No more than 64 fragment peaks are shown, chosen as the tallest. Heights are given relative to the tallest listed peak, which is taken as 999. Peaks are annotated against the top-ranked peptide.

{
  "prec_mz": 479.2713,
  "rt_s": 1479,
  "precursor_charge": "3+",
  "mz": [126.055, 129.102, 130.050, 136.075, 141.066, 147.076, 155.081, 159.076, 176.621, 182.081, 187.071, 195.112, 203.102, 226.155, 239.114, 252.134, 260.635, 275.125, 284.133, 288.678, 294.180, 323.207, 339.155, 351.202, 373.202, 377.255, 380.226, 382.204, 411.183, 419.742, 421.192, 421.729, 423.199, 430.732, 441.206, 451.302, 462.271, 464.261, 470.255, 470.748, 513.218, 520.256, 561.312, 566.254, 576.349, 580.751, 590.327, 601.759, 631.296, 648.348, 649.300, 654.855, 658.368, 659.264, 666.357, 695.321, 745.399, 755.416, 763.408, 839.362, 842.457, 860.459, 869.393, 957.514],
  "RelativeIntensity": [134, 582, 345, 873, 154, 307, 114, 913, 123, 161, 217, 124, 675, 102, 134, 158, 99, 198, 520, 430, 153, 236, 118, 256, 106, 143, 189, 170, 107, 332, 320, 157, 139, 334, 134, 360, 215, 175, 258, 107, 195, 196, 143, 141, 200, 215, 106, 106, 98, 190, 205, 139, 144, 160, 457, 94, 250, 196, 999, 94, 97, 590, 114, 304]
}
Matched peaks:
203.102  y2
252.134  internal GPP
288.678  b6++
294.180  internal PPV
323.207  internal PPK
351.202  internal GPPV
373.202  y7-H2O++
380.226  b4
382.204  y7++
421.729  y8-H2O++
423.199  y4-H2O
430.732  y8++
441.206  y4
462.271  b5-NH3
464.261  internal PKHT
470.255  y9-H2O++
470.748  y9-NH3++
561.312  internal PPKHT
576.349  b6
648.348  y6-H2O
658.368  internal PPPKHT
666.357  y6
745.399  y7-H2O
763.408  y7
842.457  y8-H2O
860.459  y8
957.514  y9
Candidate: KGPPVPPPPKHTPS 99%
PTMs: none; Mass error: -4.4 ppm; Intensity explained: 46%; Backbone bonds with an ion: 7 of 13; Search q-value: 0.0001; Protein: Myc box-dependent-interacting protein 1 (BIN1, O00499); Protein's organism: Homo sapiens; Measured neutral mass: 1434.792 Da; Residues whose order the peaks leave open: K1-P4, P9-K10, H11-T12, P13-S14

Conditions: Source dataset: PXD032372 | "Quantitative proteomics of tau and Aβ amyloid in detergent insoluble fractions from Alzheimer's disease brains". Sample source (organism): Homo sapiens. Conditions of this sample: material: frontal cortex; clinical group: Alzheimer's disease. The protein sample was treated with Lys-N for digestion. The mass spectrometer used was Orbitrap Eclipse, with HCD as the fragmentation method.